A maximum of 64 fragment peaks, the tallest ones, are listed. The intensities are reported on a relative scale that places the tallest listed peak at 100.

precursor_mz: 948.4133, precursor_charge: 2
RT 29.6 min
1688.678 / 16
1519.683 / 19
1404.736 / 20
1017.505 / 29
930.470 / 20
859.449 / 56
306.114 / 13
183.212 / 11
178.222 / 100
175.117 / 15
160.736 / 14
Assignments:
175.117	y1
306.114	b3
859.449	y7
930.470	y8
1017.505	y9
1519.683	y14
Shortlist: {"SM[Oxidation]AADDNSASAPSLSNWR": "90%"}
Calculated mass: 1894.8116 Da
Error: +0.3 ppm
Bond coverage: 6 of 17
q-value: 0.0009
Source protein: Uncharacterized protein (I4F81_001363, A0ACC3BMM8)
Measured neutral mass: 1894.812 Da
Stretches of unproven order: S1-A3, D5-A9, P12-W17

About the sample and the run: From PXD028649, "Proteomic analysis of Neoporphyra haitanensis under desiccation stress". Organism of origin: Pyropia haitanensis. The sample: material: thalli; treatment: desiccation to 5% relative water content. The proteins were cleaved with trypsin. Tandem mass spectra were obtained on Orbitrap Fusion Lumos by means of HCD fragmentation.